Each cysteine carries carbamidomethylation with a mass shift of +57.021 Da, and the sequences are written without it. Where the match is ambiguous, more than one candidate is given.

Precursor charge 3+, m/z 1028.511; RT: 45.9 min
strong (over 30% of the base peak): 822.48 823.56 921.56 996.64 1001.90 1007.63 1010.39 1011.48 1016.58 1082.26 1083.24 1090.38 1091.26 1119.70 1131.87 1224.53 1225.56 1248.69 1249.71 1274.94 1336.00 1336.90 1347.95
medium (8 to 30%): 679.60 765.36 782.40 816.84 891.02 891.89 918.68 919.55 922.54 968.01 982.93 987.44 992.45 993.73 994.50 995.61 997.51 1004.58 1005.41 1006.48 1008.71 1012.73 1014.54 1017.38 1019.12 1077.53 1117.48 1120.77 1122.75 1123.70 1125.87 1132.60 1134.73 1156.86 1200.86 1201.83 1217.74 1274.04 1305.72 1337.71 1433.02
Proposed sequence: [Gln->pyro-Glu]-QQATRPIEVIEGPLMDGMNVVGDLFGEGK (90%)
Modifications: cyclisation to pyroglutamate on the N-terminus
Elemental formula: C134H215N35O44S2
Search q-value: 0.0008
Neutral mass: 3082.511 Da
Stretches of unproven order: Q1-T4, R5-I10, P13-M18, N19-V20, L24-F25, G26-K29
Fragment annotation:
765.36,y7
822.48,y8
823.56,y8 isotope
918.68,y18++
921.56,y9
922.54,y9 isotope
982.93,y19++
1082.26,b20++
1119.70,b10
1120.77,b10 isotope
1122.75,b21-H2O++
1131.87,b21++
1134.73,y11
1217.74,b23++
1248.69,b11
1249.71,b11 isotope
1305.72,b12
1336.90,y25++
1347.95,b25++

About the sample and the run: The sample: method: intact protein mass, micrOTOF II ESI-TOF. Peptides were produced with trypsin as the protease. Method used for fragmentation: CID. Fragments were measured at unit resolution, so match them within 0.5 m/z.